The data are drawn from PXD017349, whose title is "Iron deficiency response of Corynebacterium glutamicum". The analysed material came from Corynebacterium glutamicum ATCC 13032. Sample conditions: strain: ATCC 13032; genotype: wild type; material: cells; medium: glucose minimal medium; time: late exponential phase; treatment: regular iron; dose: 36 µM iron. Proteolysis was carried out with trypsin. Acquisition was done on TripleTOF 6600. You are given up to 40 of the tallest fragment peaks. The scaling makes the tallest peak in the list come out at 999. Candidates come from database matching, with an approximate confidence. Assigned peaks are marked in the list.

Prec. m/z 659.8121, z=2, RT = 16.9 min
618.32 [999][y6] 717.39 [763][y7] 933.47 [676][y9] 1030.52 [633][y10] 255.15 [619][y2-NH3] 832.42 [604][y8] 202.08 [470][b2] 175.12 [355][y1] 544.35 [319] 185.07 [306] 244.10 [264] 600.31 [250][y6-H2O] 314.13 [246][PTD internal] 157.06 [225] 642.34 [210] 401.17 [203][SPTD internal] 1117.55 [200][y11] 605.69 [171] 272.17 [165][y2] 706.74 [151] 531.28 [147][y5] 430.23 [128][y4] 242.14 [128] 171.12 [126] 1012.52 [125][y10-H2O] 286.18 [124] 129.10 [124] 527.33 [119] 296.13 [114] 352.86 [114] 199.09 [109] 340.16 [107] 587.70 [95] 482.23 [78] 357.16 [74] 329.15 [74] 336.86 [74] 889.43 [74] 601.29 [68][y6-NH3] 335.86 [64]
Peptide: SNSPTDVSTSAPR
Confidence: confident
Modifications: none
Monoisotopic mass: 1317.6161 Da
Mass error: -4.9 ppm
Explained intensity: 67%
Source protein: Glycerate kinase (Cgl2080, Q8NNV1)
Location: 2-14
Organism: Corynebacterium glutamicum
Residues whose order the peaks leave open: S1-N2, S10-A11